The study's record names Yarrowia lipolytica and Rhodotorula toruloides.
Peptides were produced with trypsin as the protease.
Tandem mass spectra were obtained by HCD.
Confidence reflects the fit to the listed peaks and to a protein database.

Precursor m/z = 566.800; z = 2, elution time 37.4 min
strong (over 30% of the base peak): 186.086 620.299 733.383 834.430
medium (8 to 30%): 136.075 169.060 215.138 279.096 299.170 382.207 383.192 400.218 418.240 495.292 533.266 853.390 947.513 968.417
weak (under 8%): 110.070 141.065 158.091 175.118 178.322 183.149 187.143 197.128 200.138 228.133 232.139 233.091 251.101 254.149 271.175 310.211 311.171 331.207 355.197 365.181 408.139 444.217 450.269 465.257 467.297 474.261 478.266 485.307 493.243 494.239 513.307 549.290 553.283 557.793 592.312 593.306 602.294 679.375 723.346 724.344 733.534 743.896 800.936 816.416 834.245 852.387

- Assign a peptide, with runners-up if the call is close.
  ANITISN(deam)SVGR
Estimated probability: 99%

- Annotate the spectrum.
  {"a2": 158.091, "b2-NH3": 169.060, "y1": 175.118, "b2": 186.086, "int IT-CO": 187.143, "int IT-H2O": 197.128, "int NI-CO": 200.138, "int IT": 215.138, "int NI": 228.133, "y2": 232.139, "a3": 271.175, "b3": 299.170, "y3": 331.207, "b4-H2O": 382.207, "b4-NH3": 383.192, "b4": 400.218, "y4": 418.240, "y9-H2O²⁺": 465.257, "y9²⁺": 474.261, "a5": 485.307, "b5-H2O": 495.292, "b5": 513.307, "y5": 533.266, "precursor-H2O²⁺": 557.793, "y6": 620.299, "y7": 733.383, "y8-H2O": 816.416, "y8": 834.430, "y9": 947.513}

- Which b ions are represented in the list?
  b2, b3, b4 and b5.

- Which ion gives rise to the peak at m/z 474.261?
  At m/z 474.261: y9²⁺, corresponding to the last 9 residues (ITISNSVGR), charge 2+.